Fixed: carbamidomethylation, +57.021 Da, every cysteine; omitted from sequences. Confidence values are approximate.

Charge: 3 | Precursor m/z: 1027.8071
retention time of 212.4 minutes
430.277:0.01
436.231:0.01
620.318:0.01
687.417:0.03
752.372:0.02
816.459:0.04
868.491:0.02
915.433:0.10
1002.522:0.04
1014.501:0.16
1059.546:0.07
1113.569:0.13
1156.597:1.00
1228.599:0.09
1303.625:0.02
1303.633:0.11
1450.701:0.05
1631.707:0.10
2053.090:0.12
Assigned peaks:
| m/z | ion |
|---|---|
| 430.277 | y4+ |
| 436.231 | b4+ |
| 620.318 | b6-H2O+ |
| 687.417 | y7+ |
| 752.372 | b8+ |
| 816.459 | y8+ |
| 915.433 | b9+ |
| 1002.522 | y10+ |
| 1014.501 | b10+ |
| 1059.546 | y11+ |
| 1113.569 | b11+ |
| 1156.597 | y12+ |
| 1228.599 | b12+ |
| 1303.633 | y13+ |
| 1450.701 | y14+ |
| 1631.707 | b16+ |
Peptide: NHAITTGGYVVDGCGEFM[Oxidation]PGGEEGTVAALR
Confidence: 90%
Lower-ranked matches: nothing close
Precursor mass error: +0.9 ppm | Cleavages seen: 14 of 29 | Protein match: ZF-HD dimerization-type domain-containing protein (LOC112290771, A0A2K1L8B0) | Protein's organism: Physcomitrium patens | Order taken from the database: N1-I4, T5-G8, G13-E16, G21-E22, G24-V26, A27-R30

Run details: The sample material stems from Physcomitrium patens. Digestion protease: trypsin. Data acquired on LTQ Orbitrap Velos.